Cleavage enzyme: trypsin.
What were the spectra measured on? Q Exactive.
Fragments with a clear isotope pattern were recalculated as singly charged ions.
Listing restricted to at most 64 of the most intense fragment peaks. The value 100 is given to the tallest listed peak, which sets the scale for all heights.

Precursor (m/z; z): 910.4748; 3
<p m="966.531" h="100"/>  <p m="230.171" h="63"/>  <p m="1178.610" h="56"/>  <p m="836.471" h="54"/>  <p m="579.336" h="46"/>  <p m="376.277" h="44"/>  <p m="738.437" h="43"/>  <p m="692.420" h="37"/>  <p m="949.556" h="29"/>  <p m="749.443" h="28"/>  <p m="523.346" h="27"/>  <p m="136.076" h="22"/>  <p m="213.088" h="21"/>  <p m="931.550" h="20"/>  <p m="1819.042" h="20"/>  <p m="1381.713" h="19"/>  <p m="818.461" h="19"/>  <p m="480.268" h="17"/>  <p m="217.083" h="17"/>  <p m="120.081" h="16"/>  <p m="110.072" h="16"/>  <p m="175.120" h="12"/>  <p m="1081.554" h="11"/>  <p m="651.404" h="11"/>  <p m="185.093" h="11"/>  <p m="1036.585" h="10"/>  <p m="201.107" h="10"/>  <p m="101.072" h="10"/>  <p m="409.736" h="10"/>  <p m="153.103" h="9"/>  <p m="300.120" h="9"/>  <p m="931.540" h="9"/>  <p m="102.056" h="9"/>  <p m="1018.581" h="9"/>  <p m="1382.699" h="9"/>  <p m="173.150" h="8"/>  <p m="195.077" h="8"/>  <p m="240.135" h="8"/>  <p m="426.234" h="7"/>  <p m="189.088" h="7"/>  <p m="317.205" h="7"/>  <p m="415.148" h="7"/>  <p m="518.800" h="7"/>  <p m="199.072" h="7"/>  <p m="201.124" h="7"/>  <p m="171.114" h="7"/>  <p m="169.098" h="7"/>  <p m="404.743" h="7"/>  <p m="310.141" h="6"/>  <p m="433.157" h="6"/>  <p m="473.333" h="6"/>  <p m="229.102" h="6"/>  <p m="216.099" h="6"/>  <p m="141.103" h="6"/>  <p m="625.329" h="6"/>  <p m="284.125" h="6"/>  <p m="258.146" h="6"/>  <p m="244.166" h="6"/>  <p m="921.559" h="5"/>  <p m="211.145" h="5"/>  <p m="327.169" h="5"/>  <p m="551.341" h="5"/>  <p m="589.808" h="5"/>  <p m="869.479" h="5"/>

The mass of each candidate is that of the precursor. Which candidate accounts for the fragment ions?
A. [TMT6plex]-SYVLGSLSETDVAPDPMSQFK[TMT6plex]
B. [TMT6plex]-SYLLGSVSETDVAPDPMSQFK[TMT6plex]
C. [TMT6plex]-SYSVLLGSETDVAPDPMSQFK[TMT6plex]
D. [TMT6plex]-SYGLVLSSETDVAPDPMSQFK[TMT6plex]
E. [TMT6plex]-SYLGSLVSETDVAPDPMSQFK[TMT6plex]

(A)

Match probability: 99%
Peak identities: 101.07 Imm-Q | 102.06 Imm-E | 120.08 Imm-F | 136.08 Imm-Y | 141.10 int AP-CO | 169.10 int AP | 171.11 int LG | 185.09 int PD-CO | 189.09 int SE-CO | 199.07 int SE-H2O | 201.11 int PM-CO | 201.12 int SL | 213.09 int PD | 216.10 int SQ | 217.08 int SE | 229.10 int PM | 230.17 whole tag | 240.14 int LGS-H2O | 258.15 int LGS | 284.13 int APD | 310.14 int PDP | 317.21 b1 | 376.28 y1 | 426.23 y5-H2O++ | 433.16 int SETD | 480.27 b2 | 523.35 y2 | 551.34 a3 | 579.34 b3 | 589.81 y8++ | 625.33 y9++ | 651.40 y3 | 692.42 b4 | 738.44 y4 | 749.44 b5 | 818.46 b6-H2O | 836.47 b6 | 869.48 y5 | 921.56 a7 | 931.55 b7-H2O | 949.56 b7 | 966.53 y6 | 1018.58 b8-H2O | 1036.59 b8 | 1081.55 y7 | 1178.61 y8 | 1381.71 b11